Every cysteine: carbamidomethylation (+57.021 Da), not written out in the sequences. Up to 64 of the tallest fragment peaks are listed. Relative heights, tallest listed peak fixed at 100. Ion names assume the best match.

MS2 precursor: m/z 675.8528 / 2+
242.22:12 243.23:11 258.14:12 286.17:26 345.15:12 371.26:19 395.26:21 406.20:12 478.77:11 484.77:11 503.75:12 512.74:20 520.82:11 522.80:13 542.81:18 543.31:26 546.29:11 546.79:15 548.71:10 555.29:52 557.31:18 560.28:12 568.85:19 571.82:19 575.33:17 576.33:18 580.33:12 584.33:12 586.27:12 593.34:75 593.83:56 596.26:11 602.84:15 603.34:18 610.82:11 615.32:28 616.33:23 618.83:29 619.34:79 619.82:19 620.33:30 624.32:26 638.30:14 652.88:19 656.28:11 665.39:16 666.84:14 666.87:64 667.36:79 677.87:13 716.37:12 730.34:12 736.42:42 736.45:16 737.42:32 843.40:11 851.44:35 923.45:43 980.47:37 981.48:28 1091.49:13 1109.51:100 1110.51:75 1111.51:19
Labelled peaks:
| m/z | ion |
|---|---|
| 395.26 | y3 |
| 665.39 | y5 |
| 736.42 | y6 |
| 851.44 | y7 |
| 980.47 | y8 |
| 1109.51 | y9 |
| 555.29 | y9(2+) |
| 619.34 | y10(2+) |
| 242.22 | b2 |
| 371.26 | b3 |
| 615.32 | b5 |
| 593.34 | b10(2+) |
| 1091.49 | y9-18 |
| 666.87 | precursor-18(2+) |
| 981.48 | y8 M+1 |
| 1110.51 | y9 M+1 |
Ranked matches:
1. LKEEDANRKTF, very high, 99%
Formula: C58H95N17O20
Monoisotopic mass: 1349.6939 Da
Precursor mass error: -2.1 ppm
Explained intensity: 43%
Backbone bonds with an ion: 8 of 10
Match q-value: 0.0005
Source protein: Cell adhesion molecule 2 (CADM2, Q8N3J6)
Location: 172-182
Observed mass: 1349.691 Da
Order taken from the database: N7-R8, K9-T10

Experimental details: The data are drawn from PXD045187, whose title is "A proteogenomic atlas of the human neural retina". Taxon: Homo sapiens. Sample details: material: neural retina; clinical group: healthy (no visual impairment). Cleaved with chymotrypsin. Spectra from timsTOF Pro 2. Low-resolution MS/MS; allow 0.5 m/z on fragment masses.